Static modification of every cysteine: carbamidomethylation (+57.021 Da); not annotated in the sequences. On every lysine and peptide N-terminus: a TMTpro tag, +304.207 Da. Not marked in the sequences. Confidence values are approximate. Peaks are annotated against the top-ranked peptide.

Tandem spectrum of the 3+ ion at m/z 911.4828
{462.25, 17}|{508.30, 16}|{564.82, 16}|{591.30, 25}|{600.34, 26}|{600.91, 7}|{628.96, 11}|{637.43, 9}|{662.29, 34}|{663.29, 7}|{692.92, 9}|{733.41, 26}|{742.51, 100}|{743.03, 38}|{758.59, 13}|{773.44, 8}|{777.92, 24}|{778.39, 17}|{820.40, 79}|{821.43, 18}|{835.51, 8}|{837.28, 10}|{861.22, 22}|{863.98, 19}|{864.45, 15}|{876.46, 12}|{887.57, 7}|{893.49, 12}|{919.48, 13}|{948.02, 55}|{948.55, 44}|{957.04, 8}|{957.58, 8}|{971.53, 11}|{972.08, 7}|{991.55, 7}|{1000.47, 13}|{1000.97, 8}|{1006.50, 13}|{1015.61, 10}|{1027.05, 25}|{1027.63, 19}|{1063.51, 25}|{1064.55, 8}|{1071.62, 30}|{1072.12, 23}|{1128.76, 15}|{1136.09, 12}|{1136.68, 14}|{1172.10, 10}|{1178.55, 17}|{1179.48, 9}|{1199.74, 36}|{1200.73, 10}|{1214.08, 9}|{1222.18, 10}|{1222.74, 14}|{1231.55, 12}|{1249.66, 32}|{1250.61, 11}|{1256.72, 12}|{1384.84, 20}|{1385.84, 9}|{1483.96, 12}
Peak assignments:
* 462.25 = y(4)
* 591.30 = y(5)
* 662.29 = y(6)
* 733.41 = y(7)
* 820.40 = y(8)
* 919.48 = y(9)
* 1006.50 = y(10)
* 1063.51 = y(11)
* 1178.55 = y(12)
* 1249.66 = y(13)
* 1015.61 = b(6)
* 1128.76 = b(7)
* 1199.74 = b(8)
* 1256.72 = b(9)
* 1384.84 = b(10)
* 1483.96 = b(11)
* 742.51 = b(11) 2+
* 777.92 = b(12) 2+
* 835.51 = b(13) 2+
* 863.98 = b(14) 2+
* 957.04 = b(16) 2+
* 1000.47 = b(17) 2+
* 1071.62 = b(19) 2+
* 1136.09 = b(20) 2+
* 1222.18 = b(22) 2+
* 1231.55 = y(13)-H2O
* 948.02 = b(16)-H2O 2+
* 991.55 = b(17)-H2O 2+
* 1027.05 = b(18)-H2O 2+
* 758.59 = b(4) or y(16)-H2O 2+
* 663.29 = y(6) 13C
* 821.43 = y(8) 13C
* 1064.55 = y(11) 13C
* 1179.48 = y(12) 13C
* 1200.73 = b(8) 13C
* 1250.61 = y(13) 13C
* 1385.84 = b(10) 13C
Best candidate: VQLLQELAGQVADGSVSAAEATDR, probability 0.99
Mods: only the fixed ones
Share of listed intensity explained: 67%
Backbone bonds with an ion: 16 of 23
Organism: Streptomyces formicae
Precursor neutral mass: 2731.427 Da
Order taken from the database: V1-E6, A21-T22, D23-R24

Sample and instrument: Sample organism: Streptomyces formicae. Conditions of this sample: material: whole-cell biomass; medium: SFM agar; time: 5 days growth. The protease here was trypsin. For these measurements the instrument was Orbitrap Eclipse and fragmentation was done by CID. Fragment m/z values are accurate only to about 0.5.